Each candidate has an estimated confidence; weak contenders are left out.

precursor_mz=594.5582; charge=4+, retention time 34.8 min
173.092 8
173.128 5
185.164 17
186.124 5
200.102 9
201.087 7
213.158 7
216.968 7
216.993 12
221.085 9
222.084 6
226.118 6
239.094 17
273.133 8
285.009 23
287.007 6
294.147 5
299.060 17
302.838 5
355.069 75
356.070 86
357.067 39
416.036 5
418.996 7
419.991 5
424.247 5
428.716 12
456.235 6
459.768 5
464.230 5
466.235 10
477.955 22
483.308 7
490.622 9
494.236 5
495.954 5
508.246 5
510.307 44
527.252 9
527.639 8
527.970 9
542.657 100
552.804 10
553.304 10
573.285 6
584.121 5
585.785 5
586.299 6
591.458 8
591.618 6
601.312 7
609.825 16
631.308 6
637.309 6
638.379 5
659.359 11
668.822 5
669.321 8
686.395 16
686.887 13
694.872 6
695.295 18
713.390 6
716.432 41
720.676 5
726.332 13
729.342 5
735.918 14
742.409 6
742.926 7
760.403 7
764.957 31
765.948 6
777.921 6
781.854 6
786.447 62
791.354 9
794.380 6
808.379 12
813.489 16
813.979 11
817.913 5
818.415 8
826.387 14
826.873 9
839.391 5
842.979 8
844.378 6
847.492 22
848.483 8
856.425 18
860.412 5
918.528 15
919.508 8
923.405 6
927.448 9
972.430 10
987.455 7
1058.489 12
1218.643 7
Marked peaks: {"483.31": "y4", "847.49": "y8", "424.25": "y8(2+)", "918.53": "y9 +A", "459.77": "y9(2+)", "552.80": "y10(2+) +W", "1218.64": "y11 +N", "609.83": "y11(2+)", "659.36": "y12(2+) +V", "694.87": "y13(2+) +A", "760.40": "y14(2+) +M", "817.91": "y15(2+) +D", "856.43": "b7", "428.72": "b7(2+)", "987.46": "b8 +M", "494.24": "b8(2+)", "1058.49": "b9 +A", "729.34": "b12(2+) +VNW", "716.43": "y6-17", "601.31": "y11-17(2+)", "839.39": "b7-17", "553.30": "y10(2+) iso1", "818.42": "y15(2+) iso1"}
Best hit: LNRQQTDMAVNWAGGLHHAKK - probable
Chemical formula: C102H163N35O29S
Explained intensity: 19%
Organism: Mus musculus
Measured neutral mass: 2374.204 Da
Order taken from the database: L1-T6, G14-H17, H18-K21

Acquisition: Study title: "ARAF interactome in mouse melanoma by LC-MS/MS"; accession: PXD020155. Source species: Mus musculus. Sample details: strain: NRAS-mutated mouse melanoma cells; material: cultured melanoma cells; medium: HAM F-12 with 10% fetal bovine serum; extract: anti-ARAF immunoprecipitation, on-bead tryptic digest. Enzymatic digestion was performed using trypsin. Acquisition: HCD on Q Exactive HF-X.